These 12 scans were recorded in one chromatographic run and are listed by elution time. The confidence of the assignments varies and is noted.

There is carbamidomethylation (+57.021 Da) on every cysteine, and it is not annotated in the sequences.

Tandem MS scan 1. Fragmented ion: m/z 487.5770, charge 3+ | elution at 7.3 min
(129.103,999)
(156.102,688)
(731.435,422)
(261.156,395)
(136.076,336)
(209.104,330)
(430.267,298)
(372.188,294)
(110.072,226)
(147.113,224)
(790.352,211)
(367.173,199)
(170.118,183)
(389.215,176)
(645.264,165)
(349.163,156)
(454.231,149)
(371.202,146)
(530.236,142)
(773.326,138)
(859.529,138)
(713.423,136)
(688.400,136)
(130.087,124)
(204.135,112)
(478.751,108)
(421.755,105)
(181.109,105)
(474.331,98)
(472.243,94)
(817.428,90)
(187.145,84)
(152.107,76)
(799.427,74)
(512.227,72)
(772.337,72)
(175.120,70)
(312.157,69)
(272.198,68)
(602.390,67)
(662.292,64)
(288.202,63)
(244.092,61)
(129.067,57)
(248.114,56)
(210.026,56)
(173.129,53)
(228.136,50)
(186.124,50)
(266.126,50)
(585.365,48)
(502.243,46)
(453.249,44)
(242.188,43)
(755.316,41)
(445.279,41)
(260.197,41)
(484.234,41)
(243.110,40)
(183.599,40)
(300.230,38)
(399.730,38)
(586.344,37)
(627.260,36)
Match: HAGTYDQK[Lactyl]VQGGK
Match confidence: 0.90
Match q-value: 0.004 | Precursor neutral mass: 1459.709 Da | Stretches of unproven order: H1-A2, K8-V9
Fragment ions: y1 (147.113), y2 (204.135), y3 (261.156), y4 (389.215), y6 (688.400), b2 (209.104), b3 (266.126), b4 (367.173), b5 (530.236), b6 (645.264), b7 (773.326), y1-H2O (129.103), y1-NH3 (130.087), y2-H2O (186.124), y4-H2O (371.202), y4-NH3 (372.188), y7-NH3 (799.427), b3-H2O (248.114), b4-H2O (349.163), b5-H2O (512.227), b6-H2O (627.260), b7-H2O (755.316), a2 (181.109), a5 (502.243), AG internal (129.067), VQ internal (228.136), QGG internal (243.110), DQ internal (244.092), imm. H (110.072), imm. Y (136.076)

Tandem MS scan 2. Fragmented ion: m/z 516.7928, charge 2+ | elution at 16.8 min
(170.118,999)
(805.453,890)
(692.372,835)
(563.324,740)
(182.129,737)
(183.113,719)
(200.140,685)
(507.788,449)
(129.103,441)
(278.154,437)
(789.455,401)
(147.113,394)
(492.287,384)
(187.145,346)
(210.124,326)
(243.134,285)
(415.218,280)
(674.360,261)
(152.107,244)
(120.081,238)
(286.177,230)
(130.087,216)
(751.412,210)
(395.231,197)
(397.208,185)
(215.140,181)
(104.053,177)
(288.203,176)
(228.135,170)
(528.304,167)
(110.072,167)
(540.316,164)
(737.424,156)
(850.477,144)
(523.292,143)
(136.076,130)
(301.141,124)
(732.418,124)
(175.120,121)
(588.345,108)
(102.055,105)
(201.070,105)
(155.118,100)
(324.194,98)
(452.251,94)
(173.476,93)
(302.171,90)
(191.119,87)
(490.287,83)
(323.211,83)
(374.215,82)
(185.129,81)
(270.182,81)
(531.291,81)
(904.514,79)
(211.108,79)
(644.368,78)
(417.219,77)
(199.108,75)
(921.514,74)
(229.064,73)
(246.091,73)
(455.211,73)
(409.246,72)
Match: QVLEAK[hydroxyisobutyryl]MK
Match confidence: 0.90
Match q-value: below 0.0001 | Precursor neutral mass: 1031.571 Da | Stretches of unproven order: none
Fragment ions: y1 (147.113), y2 (278.154), y3 (492.287), y4 (563.324), y5 (692.372), y6 (805.453), y7 (904.514), b2 (228.135), y1-H2O (129.103), y1-NH3 (130.087), y5-H2O (674.360), b2-H2O (210.124), b2-NH3 (211.108), b3-H2O (323.211), b3-NH3 (324.194), b4-H2O (452.251), b5-H2O (523.292), b6-H2O (737.424), a2 (200.140), p-H2O 2+ (507.788), LE-CO internal (215.140), LE internal (243.134), AK[hydroxyisobutyryl] internal (286.177), EAK[hydroxyisobutyryl]-H2O internal (397.208), EAK[hydroxyisobutyryl] internal (415.218), AK[hydroxyisobutyryl]M internal (417.219), LEAK[hydroxyisobutyryl] internal (528.304), imm. E (102.055), imm. M (104.053)

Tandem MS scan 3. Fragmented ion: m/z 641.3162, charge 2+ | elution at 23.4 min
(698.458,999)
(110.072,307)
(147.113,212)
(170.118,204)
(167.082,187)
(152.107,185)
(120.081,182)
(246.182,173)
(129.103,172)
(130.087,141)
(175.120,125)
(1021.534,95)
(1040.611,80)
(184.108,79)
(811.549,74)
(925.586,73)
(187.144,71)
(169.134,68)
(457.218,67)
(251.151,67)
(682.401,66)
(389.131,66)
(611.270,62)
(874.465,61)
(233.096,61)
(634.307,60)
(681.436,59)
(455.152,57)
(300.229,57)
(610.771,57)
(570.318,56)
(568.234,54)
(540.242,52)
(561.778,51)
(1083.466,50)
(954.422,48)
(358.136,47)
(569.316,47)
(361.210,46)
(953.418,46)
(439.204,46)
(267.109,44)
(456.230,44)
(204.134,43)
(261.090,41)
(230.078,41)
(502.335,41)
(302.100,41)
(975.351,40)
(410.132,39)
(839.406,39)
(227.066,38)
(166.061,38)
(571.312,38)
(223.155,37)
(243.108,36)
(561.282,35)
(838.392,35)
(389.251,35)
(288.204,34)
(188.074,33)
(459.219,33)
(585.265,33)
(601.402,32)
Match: MEFNEK[hydroxyisobutyryl]ELR
Match confidence: 0.35
Other possibilities: anything else (confidence 0.65)
Precursor neutral mass: 1280.618 Da
Fragment ions: y1 (175.120), y2 (288.204), y6 (874.465), y7 (1021.534), b2 (261.090), a2 (233.096), imm. F (120.081)

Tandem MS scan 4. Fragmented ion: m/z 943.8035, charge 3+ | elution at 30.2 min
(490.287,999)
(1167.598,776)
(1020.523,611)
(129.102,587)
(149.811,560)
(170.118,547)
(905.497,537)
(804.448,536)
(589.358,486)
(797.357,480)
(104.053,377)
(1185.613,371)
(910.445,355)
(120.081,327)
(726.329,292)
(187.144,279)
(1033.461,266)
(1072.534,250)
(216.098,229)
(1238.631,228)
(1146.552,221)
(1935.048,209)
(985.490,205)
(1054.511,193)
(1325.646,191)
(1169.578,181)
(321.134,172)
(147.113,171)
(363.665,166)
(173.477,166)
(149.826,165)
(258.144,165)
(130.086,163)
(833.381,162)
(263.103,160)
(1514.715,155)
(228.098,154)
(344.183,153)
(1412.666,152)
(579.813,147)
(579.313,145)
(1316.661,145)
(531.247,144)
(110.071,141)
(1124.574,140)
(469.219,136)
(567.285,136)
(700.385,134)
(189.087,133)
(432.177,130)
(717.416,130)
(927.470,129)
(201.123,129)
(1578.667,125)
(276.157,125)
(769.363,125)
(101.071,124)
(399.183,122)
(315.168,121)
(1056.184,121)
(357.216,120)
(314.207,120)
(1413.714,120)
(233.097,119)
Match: LKDLNSQADSLMTSSAFDTSQVK[hydroxyisobutyryl]EK
Match confidence: 0.90
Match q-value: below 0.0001 | Precursor neutral mass: 2828.389 Da | Stretches of unproven order: L1-D3, L4-D9, T13-S14
Fragment ions: y1 (147.113), y2 (276.157), y3 (490.287), y4 (589.358), y5 (717.416), y6 (804.448), y7 (905.497), y8 (1020.523), y9 (1167.598), y10 (1238.631), y11 (1325.646), b3 (357.216), b9 (985.490), b10 (1072.534), b11 (1185.613), b12 (1316.661), y1-H2O (129.102), y1-NH3 (130.086), y2-H2O (258.144), y5-NH3 (700.385), b10-H2O (1054.511), TS internal (189.087), SL internal (201.123), SQ internal (216.098), MT internal (233.097), FD internal (263.103), VK[hydroxyisobutyryl] internal (314.207), LNS internal (315.168), K[hydroxyisobutyryl]E internal (344.183), imm. Q (101.071), imm. M (104.053), imm. F (120.081)

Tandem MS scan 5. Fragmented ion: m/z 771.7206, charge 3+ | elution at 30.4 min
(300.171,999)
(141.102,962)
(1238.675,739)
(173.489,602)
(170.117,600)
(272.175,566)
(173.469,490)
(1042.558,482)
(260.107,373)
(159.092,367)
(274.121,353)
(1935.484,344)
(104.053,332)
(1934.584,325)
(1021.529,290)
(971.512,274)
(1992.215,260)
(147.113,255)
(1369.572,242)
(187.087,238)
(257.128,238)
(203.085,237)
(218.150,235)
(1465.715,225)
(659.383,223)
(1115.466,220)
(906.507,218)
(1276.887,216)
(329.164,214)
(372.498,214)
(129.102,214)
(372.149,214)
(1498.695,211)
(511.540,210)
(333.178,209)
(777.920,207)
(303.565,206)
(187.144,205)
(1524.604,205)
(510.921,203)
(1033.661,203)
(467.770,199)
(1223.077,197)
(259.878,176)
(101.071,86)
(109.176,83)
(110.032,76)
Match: LWMAAMQQDPVASSHK[hydroxyisobutyryl]IDAK
Match confidence: 0.40
Other possibilities: anything else (confidence 0.60)
Precursor neutral mass: 2312.140 Da
Fragment ions: y1 (147.113), y2 (218.150), y3 (333.178), y8 (971.512), y9 (1042.558), y11 (1238.675), b2 (300.171), y1-H2O (129.102), b14-H2O (1498.695), a2 (272.175), MAA internal (274.121), imm. Q (101.071), imm. M (104.053), imm. W (159.092)

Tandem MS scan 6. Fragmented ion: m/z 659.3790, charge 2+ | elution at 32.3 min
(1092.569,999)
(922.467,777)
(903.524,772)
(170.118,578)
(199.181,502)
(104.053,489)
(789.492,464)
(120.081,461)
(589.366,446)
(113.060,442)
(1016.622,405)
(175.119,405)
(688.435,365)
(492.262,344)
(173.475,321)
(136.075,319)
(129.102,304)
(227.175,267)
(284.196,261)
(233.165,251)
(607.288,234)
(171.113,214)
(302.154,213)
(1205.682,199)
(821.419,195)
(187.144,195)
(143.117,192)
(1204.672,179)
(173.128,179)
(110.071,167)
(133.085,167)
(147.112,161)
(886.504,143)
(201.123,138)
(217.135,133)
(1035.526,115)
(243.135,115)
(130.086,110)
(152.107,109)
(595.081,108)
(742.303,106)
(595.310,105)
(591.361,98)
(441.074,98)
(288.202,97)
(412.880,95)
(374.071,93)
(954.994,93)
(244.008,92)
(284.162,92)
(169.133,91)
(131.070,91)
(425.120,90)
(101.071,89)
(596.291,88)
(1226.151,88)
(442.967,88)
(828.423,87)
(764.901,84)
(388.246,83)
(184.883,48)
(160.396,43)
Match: LGMLNTVSK[hydroxyisobutyryl]LR
Match confidence: 0.90
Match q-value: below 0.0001 | Precursor neutral mass: 1316.743 Da | Stretches of unproven order: N5-T6, S8-K9
Fragment ions: y1 (175.119), y2 (288.202), y4 (589.366), y5 (688.435), y7 (903.524), y10 (1204.672), b2 (171.113), b3 (302.154), y7-NH3 (886.504), a2 (143.117), imm. M (104.053), y10 isotope (1205.682)

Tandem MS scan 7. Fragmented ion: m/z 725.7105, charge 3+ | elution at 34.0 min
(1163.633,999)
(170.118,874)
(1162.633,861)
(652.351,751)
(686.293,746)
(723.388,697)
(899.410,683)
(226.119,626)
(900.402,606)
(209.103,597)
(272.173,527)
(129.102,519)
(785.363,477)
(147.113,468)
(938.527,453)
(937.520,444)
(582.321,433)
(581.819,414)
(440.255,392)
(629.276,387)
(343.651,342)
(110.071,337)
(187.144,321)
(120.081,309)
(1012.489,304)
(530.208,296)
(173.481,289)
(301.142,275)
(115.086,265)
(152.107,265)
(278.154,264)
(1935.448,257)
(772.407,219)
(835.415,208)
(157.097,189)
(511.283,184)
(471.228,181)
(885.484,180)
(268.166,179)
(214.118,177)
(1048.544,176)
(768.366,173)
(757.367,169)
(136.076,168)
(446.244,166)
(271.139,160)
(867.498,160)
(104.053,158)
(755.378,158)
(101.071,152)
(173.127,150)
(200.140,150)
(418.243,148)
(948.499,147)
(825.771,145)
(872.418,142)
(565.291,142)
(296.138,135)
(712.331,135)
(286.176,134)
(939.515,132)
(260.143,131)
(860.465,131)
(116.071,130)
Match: AHSSM[Oxidation]VGVNLPQK[hydroxyisobutyryl]AGGFLMK selected as M+1
Match confidence: 0.90
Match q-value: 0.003 | Precursor neutral mass: 2174.110 Da (M+1 peak) | Stretches of unproven order: A1-H2, S4-M5, P11-Q12, G15-L18
Fragment ions: y1 (147.113), y2 (278.154), y6 (652.351), y7 (723.388), y8 (937.520), y10 (1162.633), y10 2+ (581.819), b2 (209.103), b3 (296.138), b5 (530.208), b6 (629.276), b7 (686.293), b7 2+ (343.651), b8 (785.363), b9 (899.410), b10 (1012.489), y1-H2O (129.102), y2-H2O (260.143), y9-NH3 (1048.544), b10-CH4SO (948.499), a8 (757.367), VG internal (157.097), VN internal (214.118), PQ internal (226.119), GVN internal (271.139), K[hydroxyisobutyryl]A internal (286.176), PQK[hydroxyisobutyryl] internal (440.255), imm. Q (101.071), imm. M (104.053), imm. H (110.071), imm. F (120.081), y10 2+ isotope (582.321), y8 isotope (938.527), y10 isotope (1163.633)

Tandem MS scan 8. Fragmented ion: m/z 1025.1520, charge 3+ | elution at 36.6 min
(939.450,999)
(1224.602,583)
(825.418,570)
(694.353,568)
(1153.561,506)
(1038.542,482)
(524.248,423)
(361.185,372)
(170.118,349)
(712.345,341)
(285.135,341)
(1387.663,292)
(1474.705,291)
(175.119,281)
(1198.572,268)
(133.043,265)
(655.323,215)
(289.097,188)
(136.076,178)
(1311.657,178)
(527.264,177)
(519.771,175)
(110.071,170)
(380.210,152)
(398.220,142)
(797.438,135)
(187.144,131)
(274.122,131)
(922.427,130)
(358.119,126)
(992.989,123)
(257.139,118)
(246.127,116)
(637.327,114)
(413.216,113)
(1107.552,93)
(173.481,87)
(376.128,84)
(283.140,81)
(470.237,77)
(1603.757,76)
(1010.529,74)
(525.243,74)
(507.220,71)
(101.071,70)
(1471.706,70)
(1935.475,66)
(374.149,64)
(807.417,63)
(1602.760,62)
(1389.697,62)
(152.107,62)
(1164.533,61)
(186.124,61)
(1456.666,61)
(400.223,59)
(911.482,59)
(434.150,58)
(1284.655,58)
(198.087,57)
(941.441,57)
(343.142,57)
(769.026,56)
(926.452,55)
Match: HFIEQGINVCLCQSYAK[hydroxyisobutyryl]NMGLYGER
Match confidence: 0.90
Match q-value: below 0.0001 | Precursor neutral mass: 3072.434 Da | Stretches of unproven order: H1-F2, K17-M19, G23-E24
Fragment ions: y1 (175.119), y3 (361.185), y4 (524.248), y5 (637.327), y6 (694.353), y9 (1153.561), y10 (1224.602), y11 (1387.663), y12 (1474.705), y13 (1602.760), b2 (285.135), b3 (398.220), b4 (527.264), b5 (655.323), b6 (712.345), b7 (825.418), b7 2+ (413.216), b8 2+ (470.237), b9 (1038.542), b9 2+ (519.771), b10 (1198.572), b11 (1311.657), b12 (1471.706), y4-NH3 (507.220), y12-H2O (1456.666), b3-H2O (380.210), b7-H2O (807.417), b8-NH3 (922.427), a2 (257.139), CL-CO internal (246.127), CL internal (274.122), CQ internal (289.097), CQS-H2O internal (358.119), NVC internal (374.149), CQS internal (376.128), imm. Q (101.071), imm. H (110.071), imm. C(cam) (133.043), imm. Y (136.076), y13 isotope (1603.757)

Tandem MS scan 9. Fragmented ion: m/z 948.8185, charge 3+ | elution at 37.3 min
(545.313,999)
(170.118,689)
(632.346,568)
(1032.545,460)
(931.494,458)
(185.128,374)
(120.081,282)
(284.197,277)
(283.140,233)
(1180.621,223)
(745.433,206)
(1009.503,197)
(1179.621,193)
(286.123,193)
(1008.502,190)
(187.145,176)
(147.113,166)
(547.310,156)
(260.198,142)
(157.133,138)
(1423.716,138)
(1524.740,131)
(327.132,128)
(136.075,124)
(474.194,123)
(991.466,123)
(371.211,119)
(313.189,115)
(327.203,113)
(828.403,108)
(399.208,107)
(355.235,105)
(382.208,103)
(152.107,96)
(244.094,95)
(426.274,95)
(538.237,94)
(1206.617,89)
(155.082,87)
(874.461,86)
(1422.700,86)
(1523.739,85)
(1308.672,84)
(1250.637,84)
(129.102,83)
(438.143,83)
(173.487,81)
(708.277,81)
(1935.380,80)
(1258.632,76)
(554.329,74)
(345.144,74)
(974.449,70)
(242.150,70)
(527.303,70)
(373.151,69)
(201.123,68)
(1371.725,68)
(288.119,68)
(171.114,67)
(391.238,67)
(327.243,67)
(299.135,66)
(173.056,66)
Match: IAVAAQNCYK[hydroxyisobutyryl]VTNGAFTGEISPGM[Oxidation]IK selected as M+2
Match confidence: 0.15
Other possibilities: IAVAAQNCYKVTNGAFTGEISPGM[Oxidation]IK[hydroxyisobutyryl] selected as M+2 (confidence 0.10); IAVAAQNCYK[hydroxyisobutyryl]VTN[Deamidated]GAFTGEISPGM[Oxidation]IK selected as M+1 (confidence 0.05); IAVAAQNCYK[hydroxyisobutyryl]VTNGAFTGEISP[Oxidation]GMIK selected as M+2 (confidence 0.05); anything else (confidence 0.65)
Precursor neutral mass: 2843.434 Da (M+2 peak)
Fragment ions for the leading candidate: y1 (147.113), y2 (260.198), b2 (185.128), b3 (284.197), b4 (355.235), b5 (426.274), b6 (554.329), b8 (828.403), b9 (991.466), y1-H2O (129.102), a2 (157.133), AVA internal (242.150), TGE internal (288.119), AVAA internal (313.189), NCY internal (438.143), CYK[hydroxyisobutyryl] internal (538.237), imm. F (120.081), imm. Y (136.075)

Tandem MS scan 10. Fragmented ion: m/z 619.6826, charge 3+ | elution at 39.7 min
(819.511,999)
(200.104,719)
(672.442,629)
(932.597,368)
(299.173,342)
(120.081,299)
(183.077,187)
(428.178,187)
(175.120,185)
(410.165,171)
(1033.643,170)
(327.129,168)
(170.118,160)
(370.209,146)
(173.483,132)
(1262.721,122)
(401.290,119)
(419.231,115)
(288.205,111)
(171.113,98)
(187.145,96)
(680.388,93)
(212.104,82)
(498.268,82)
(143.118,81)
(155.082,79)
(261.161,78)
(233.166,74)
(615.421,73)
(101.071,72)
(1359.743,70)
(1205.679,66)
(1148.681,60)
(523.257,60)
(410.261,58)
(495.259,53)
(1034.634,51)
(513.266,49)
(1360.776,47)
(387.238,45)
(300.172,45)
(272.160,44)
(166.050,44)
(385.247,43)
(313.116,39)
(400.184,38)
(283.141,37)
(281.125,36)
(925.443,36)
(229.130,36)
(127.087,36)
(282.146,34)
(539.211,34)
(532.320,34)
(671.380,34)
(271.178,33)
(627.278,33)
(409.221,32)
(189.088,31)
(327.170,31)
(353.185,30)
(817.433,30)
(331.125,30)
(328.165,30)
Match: AQVAQPGGDTIFGK[hydroxyisobutyryl]IIR
Match confidence: 0.90
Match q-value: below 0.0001 | Precursor neutral mass: 1856.026 Da | Stretches of unproven order: A1-Q2
Fragment ions: y1 (175.120), y2 (288.205), y3 (401.290), y4 (615.421), y5 (672.442), y6 (819.511), y6 2+ (410.261), y7 (932.597), y8 (1033.643), y9 (1148.681), y10 (1205.679), y11 (1262.721), y12 2+ (680.388), b2 (200.104), b3 (299.173), b4 (370.209), b5 (498.268), b10 (925.443), y12-H2O 2+ (671.380), b2-NH3 (183.077), b3-NH3 (282.146), b4-NH3 (353.185), a3 (271.178), PG-CO internal (127.087), VA-CO internal (143.118), PG internal (155.082), VA internal (171.113), PGG internal (212.104), IF-CO internal (233.166), IF internal (261.161), GK[hydroxyisobutyryl] internal (272.160), QPG internal (283.141), PGGD internal (327.129), GGDT internal (331.125), GK[hydroxyisobutyryl]I internal (385.247), FGK[hydroxyisobutyryl] internal (419.231), PGGDT internal (428.178), imm. Q (101.071), imm. F (120.081)

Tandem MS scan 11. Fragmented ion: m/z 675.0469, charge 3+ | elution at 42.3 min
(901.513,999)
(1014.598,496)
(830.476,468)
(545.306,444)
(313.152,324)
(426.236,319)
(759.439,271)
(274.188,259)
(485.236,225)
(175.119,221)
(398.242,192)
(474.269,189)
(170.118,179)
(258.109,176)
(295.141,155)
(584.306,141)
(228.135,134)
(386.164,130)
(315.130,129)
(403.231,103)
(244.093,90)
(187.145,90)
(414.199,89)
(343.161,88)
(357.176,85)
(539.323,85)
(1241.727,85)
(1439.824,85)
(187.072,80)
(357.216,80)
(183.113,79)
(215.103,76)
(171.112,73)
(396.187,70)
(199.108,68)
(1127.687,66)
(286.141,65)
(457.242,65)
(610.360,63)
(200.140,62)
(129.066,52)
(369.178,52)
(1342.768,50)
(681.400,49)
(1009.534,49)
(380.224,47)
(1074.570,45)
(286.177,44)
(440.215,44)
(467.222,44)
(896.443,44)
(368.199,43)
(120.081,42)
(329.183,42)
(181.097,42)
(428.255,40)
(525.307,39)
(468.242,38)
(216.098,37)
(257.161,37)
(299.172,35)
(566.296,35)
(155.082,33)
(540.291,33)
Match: GAVDAAVPTNIIAAK[hydroxyisobutyryl]AAEVR
Match confidence: 0.90
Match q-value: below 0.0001 | Precursor neutral mass: 2022.119 Da | Stretches of unproven order: G1-A2
Fragment ions: y1 (175.119), y2 (274.188), y3 (403.231), y4 (474.269), y5 (545.306), y6 (759.439), y6 2+ (380.224), y7 (830.476), y8 (901.513), y9 (1014.598), y10 (1127.687), y11 (1241.727), y12 (1342.768), y13 (1439.824), b2 (129.066), b3 (228.135), b4 (343.161), b5 (414.199), b6 (485.236), b7 (584.306), b10 (896.443), b11 (1009.534), y2-NH3 (257.161), y4-NH3 (457.242), b5-H2O (396.187), b6-H2O (467.222), b7-H2O (566.296), a3 (200.140), AV internal (171.112), PT-H2O internal (181.097), DA internal (187.072), PT internal (199.108), VD internal (215.103), TN internal (216.098), DAA internal (258.109), AVD internal (286.141), AK[hydroxyisobutyryl] internal (286.177), PTN-H2O internal (295.141), PTN internal (313.152), TNI internal (329.183), AVDA internal (357.176), AAK[hydroxyisobutyryl] internal (357.216), PTNI internal (426.236), AAK[hydroxyisobutyryl]A internal (428.255), PTNII internal (539.323), PTNIIA internal (610.360)

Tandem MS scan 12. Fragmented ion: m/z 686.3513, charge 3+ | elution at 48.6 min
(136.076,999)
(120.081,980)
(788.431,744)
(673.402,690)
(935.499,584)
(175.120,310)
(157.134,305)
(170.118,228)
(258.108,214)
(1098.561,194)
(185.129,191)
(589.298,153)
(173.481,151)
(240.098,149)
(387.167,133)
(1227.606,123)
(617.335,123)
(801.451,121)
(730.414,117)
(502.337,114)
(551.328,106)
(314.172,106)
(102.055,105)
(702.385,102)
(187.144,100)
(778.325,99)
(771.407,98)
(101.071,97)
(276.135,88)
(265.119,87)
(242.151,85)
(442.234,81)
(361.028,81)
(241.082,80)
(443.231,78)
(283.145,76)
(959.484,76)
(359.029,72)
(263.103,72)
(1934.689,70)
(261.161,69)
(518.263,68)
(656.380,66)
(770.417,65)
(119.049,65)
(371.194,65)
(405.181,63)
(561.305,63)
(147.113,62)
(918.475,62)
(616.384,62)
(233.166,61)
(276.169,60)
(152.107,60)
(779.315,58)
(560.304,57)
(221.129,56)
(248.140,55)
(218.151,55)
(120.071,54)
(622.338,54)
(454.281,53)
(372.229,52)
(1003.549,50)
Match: ALEQFLQEYFDGNLK[hydroxyisobutyryl]R
Match confidence: 0.90
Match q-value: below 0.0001 | Precursor neutral mass: 2056.032 Da | Stretches of unproven order: A1-L2, L14-K15
Fragment ions: y1 (175.120), y3 (502.337), y4 (616.384), y5 (673.402), y6 (788.431), y7 (935.499), y8 (1098.561), y9 (1227.606), b2 (185.129), b3 (314.172), b4 (442.234), b5 (589.298), b6 (702.385), b8 (959.484), y2-NH3 (372.229), y5-NH3 (656.380), y6-H2O (770.417), y6-NH3 (771.407), y7-NH3 (918.475), a2 (157.134), a5 (561.305), FL-CO internal (233.166), EQ-H2O internal (240.098), LQ internal (242.151), QF-CO internal (248.140), EQ internal (258.108), FL internal (261.161), FD internal (263.103), QF internal (276.135), LEQ internal (371.194), EQF-H2O internal (387.167), EQF internal (405.181), LEQF internal (518.263), imm. Q (101.071), imm. E (102.055), imm. F (120.081), imm. Y (136.076)

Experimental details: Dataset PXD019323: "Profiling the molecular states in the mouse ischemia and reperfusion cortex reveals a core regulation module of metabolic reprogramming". Sample organism: Mus musculus. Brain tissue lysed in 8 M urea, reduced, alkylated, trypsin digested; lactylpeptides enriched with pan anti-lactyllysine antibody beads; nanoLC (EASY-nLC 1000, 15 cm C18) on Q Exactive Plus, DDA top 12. The digesting enzyme was trypsin. The instrument was Q Exactive Plus, and the fragmentation method was HCD.